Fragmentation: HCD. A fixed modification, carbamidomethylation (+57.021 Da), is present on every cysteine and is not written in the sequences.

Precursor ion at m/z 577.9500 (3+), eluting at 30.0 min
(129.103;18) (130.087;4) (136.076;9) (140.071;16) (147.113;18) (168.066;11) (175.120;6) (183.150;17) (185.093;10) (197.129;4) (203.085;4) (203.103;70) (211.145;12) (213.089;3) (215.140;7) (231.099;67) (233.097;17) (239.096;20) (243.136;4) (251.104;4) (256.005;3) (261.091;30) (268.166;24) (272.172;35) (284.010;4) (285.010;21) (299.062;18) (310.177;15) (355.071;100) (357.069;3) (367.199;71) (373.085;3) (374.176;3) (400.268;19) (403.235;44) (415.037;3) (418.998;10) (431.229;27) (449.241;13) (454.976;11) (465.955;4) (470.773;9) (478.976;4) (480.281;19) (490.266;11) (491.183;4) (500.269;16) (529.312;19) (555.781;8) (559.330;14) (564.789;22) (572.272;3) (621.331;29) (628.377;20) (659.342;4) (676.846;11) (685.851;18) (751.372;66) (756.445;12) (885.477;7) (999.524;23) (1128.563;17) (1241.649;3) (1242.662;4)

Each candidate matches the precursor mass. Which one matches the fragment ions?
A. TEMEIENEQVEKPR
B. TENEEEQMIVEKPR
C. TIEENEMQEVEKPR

A, TEMEIENEQVEKPR.

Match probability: 99%
Peak labels: y1 at 175.120; a2 at 203.103; b2-18 at 213.089; int EI-28 at 215.140; b2 at 231.099; int EM-28 at 233.097; int EI at 243.136; int EM at 261.091; y2 at 272.172; int MEI at 374.176; y3 at 400.268; b4 at 491.183; y8^2 at 500.269; y4 at 529.312; y9-18^2 at 555.781; y9^2 at 564.789; prec-17^3 at 572.272; y10^2 at 621.331; y5 at 628.377; y11-18^2 at 676.846; y11^2 at 685.851; y12^2 at 751.372; y6 at 756.445; y7 at 885.477; y8 at 999.524; y9 at 1128.563; y10 at 1241.649; y10+i at 1242.662